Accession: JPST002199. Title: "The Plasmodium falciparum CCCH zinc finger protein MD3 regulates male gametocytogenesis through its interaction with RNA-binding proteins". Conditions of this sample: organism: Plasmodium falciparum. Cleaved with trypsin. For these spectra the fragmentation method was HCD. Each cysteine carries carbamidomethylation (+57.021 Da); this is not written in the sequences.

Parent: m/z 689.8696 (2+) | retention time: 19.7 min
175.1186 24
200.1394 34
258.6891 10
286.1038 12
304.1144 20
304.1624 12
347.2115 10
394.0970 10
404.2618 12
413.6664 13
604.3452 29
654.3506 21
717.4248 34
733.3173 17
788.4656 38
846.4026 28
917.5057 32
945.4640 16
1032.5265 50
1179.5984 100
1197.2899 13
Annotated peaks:
y1: 175.1186
y3: 404.2618
y5: 604.3452
y6: 717.4248
y7: 788.4656
y8: 917.5057
y9: 1032.5265
y10: 1179.5984
y11++: 654.3506
b2: 200.1394
b3: 347.2115
Interpretation: AKFDEAIAETKR 99%
Mods: none | Formula: C60H99N17O20 | Cleavages seen: 9 of 11 | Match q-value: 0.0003